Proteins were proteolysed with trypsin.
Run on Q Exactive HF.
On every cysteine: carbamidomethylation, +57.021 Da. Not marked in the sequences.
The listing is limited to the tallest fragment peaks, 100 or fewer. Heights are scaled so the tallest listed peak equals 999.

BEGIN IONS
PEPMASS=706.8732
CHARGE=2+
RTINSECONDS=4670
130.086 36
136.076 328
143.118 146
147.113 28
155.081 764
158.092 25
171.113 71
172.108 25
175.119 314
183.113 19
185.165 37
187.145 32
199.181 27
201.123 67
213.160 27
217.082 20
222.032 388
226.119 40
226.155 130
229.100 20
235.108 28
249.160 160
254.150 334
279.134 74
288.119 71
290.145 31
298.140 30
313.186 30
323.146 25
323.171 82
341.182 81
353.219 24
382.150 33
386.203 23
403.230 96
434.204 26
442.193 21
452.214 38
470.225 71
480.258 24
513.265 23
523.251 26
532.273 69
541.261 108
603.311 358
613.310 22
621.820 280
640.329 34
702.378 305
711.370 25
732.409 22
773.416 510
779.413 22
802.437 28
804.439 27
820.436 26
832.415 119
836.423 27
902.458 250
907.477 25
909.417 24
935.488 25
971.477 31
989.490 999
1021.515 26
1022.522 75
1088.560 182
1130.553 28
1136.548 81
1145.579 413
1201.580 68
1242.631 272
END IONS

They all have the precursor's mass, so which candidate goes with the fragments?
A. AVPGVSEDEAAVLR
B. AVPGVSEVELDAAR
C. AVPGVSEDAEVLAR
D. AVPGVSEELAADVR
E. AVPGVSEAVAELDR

Option E: AVPGVSEAVAELDR.

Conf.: 0.99
Annotation:
mz,ion
175.119,y(1)+
290.145,y(2)+
403.230,y(3)+
532.273,y(4)+
603.311,y(5)+
702.378,y(6)+
773.416,y(7)+
902.458,y(8)+
989.490,y(9)+
1088.560,y(10)+
1145.579,y(11)+
1242.631,y(12)+
621.820,y(12)++
171.113,b(2)+
640.329,b(7)+
711.370,b(8)+
158.092,y(1)-NH3+
386.203,y(3)-NH3+
971.477,y(9)-H2O+
613.310,y(12)-NH3++
143.118,a(2)+
155.081,int. PG
217.082,int. SE
254.150,int. VPG
288.119,int. SEA
341.182,int. PGVS
353.219,int. VPGV
470.225,int. PGVSE
541.261,int. PGVSEA